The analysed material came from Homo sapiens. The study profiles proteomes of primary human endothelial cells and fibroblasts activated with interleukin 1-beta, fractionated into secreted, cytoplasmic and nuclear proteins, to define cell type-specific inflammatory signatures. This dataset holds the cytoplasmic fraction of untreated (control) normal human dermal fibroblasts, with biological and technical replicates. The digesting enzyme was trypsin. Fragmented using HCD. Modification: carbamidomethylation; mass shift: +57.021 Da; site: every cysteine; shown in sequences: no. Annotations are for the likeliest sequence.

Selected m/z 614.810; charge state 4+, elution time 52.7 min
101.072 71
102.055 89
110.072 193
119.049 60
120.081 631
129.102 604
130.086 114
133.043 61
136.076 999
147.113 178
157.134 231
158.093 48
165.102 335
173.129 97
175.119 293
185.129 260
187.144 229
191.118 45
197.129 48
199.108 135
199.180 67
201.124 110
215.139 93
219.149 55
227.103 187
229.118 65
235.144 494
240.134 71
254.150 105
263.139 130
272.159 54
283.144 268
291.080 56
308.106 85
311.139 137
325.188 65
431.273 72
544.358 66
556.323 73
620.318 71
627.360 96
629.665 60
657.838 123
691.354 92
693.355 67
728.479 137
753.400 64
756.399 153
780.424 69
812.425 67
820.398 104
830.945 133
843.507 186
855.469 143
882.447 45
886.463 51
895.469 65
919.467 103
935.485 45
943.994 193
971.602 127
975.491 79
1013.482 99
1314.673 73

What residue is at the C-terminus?
Arginine, R.

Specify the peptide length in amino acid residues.
Residue count: 20.

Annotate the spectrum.
y(1) +R = 175.119, y(3) +QK = 431.273, y(4) +I = 544.358, y(6) +LA = 728.479, y(7) +D = 843.507, y(8) +K = 971.602, y(13)^2+ = 780.424, y(14)^2+ +T = 830.945, y(15)^2+ +E = 895.469, y(16)^2+ +P = 943.994, y(16)^3+ = 629.665, b(2) +YV = 263.139, b(17)^2+ = 1013.482, y(1)-17 = 158.093, y(15)-18^2+ = 886.463, y(16)-17^2+ = 935.485, a(2) = 235.144, int(LA-28) = 157.134, int(LA) = 185.129, int(PE-28) = 199.108, int(DL-28) = 201.124, int(PE) = 227.103, int(DL) = 229.118, int(FC) = 308.106, Q immonium = 101.072, E immonium = 102.055, F immonium = 120.081, C(cam) immonium = 133.043, Y immonium = 136.076

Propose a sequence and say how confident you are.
{"YVFCPETTDDEKKDLAIQKR": "99%"}

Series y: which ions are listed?
y1, y3, y4, y6, y7, y8, y13, y14, y15 and y16.

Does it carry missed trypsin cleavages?
Cleavage did not occur after K12, K13 and K19; the total is 3.